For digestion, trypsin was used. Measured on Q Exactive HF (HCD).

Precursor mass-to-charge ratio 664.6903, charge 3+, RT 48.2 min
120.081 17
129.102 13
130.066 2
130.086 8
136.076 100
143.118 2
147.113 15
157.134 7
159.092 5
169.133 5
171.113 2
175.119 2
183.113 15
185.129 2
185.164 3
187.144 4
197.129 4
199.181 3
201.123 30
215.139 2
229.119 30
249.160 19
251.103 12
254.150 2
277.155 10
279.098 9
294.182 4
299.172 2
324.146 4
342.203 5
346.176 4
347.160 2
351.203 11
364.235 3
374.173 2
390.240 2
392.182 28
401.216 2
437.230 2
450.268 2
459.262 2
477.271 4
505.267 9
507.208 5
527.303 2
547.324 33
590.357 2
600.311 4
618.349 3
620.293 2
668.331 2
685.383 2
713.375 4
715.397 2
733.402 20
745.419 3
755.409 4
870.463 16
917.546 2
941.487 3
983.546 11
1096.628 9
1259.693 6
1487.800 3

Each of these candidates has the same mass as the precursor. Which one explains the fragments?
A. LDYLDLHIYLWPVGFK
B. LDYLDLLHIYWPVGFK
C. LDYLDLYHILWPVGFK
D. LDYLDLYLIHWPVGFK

It's D: LDYLDLYLIHWPVGFK. Per candidate, the matched b and y ions number 12 for A, 12 for B, 13 for C and 15 for D.

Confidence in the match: 0.99
Fragment assignments:
y1 147.113
y2 294.182
y3 351.203
y4 450.268
y5 547.324
y6 733.402
y7 870.463
y8 983.546
y9 1096.628
y10 1259.693
y12 1487.800
b2 229.119
b3 392.182
b4 505.267
b5 620.293
y1-H2O 129.102
y1-NH3 130.086
y2-NH3 277.155
b3-H2O 374.173
a2 201.123
a4 477.271
internal-PV-CO 169.133
internal-PV 197.129
internal-DY-CO 251.103
internal-PVG 254.150
internal-DY 279.098
internal-HW 324.146
internal-LDL 342.203
internal-LIH 364.235
internal-LYL 390.240
internal-PVGF 401.216
internal-IHW 437.230
internal-DYLD 507.208
Imm-F 120.081
Imm-Y 136.076
Imm-W 159.092